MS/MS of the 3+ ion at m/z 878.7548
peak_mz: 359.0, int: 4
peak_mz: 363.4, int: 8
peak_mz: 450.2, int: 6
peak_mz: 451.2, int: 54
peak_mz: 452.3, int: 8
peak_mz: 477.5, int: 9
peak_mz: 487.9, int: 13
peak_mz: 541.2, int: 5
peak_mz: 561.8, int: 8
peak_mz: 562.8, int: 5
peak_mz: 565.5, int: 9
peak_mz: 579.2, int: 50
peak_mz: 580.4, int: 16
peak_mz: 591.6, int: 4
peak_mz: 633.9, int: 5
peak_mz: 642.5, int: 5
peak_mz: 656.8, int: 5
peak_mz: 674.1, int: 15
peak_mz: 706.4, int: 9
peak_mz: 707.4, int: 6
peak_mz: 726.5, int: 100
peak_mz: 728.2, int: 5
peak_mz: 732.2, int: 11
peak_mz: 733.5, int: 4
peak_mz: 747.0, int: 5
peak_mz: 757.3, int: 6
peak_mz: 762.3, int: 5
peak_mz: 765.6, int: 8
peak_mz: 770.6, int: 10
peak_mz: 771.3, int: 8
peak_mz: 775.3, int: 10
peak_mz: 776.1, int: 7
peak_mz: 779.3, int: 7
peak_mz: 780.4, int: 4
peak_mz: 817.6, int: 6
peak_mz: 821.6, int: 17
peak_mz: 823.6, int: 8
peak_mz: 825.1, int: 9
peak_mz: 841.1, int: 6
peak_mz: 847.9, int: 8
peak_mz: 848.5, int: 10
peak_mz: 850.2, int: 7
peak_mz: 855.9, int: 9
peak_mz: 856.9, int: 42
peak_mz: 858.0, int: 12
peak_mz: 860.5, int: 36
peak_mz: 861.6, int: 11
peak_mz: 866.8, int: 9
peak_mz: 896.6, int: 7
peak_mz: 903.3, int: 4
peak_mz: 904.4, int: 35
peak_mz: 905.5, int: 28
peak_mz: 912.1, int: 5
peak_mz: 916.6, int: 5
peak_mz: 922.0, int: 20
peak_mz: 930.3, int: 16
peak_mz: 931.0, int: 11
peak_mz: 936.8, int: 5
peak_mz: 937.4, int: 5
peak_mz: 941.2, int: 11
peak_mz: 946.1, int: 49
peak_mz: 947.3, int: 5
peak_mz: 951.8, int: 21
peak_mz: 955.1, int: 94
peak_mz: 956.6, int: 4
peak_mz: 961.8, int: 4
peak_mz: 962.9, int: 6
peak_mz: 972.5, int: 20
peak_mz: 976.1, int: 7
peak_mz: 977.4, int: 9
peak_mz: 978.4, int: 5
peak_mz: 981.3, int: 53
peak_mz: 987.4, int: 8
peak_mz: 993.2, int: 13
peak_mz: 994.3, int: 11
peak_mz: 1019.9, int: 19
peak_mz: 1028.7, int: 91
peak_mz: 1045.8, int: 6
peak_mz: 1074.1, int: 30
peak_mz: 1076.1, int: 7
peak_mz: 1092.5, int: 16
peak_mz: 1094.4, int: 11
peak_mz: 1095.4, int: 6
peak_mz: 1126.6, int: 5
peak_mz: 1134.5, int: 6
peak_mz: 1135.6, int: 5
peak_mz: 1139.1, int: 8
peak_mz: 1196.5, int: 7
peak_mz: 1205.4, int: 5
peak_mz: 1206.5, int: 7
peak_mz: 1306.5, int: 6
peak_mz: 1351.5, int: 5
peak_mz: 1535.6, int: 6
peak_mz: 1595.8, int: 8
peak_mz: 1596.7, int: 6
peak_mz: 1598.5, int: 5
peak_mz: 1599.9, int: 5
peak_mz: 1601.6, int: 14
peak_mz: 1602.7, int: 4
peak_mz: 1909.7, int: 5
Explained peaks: {"726.5": "y3 or b13^2", "955.1": "b17^2", "1028.7": "b18^2", "451.2": "y1", "981.3": "y14^2", "579.2": "y2", "946.1": "b17-H2O^2", "856.9": "y12^2", "1074.1": "y16^2", "972.5": "y14-NH3^2 or y14-H2O^2", "821.6": "y11^2", "580.4": "y2 iso1", "1092.5": "b19^2", "930.3": "y13^2", "674.1": "b6", "487.9": "b4", "993.2": "b9", "1094.4": "b10", "775.3": "b7", "770.6": "y10^2", "706.4": "y9^2", "477.5": "y5^2", "452.3": "y1 iso1", "776.1": "b7 iso1", "1095.4": "b10 iso1", "642.5": "y8^2", "541.2": "y6^2", "1351.5": "b12", "359.0": "b3"}
Candidate: [+42.0106]-SNDEGETFATEQTTQQVFQK[+304.2054]
Confidence: very strong
Runners-up: none close
Calculated mass: 2633.2400 Da; Precursor error: +1.0 ppm; Bond coverage: 14 of 19; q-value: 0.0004; Source protein: ADP-ribosylation factor GTPase-activating protein GLO3 (GLO3, P38682); Protein positions: 2-21; Taxon: Saccharomyces cerevisiae; Stretches of unproven order: S1-D3, G5-E6, Q16-V17

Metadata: The origin of the sample is Saccharomyces cerevisiae. Cleaved with trypsin. Fragmentation was done with CID. Fragment masses are of low resolution, good to about 0.5 m/z.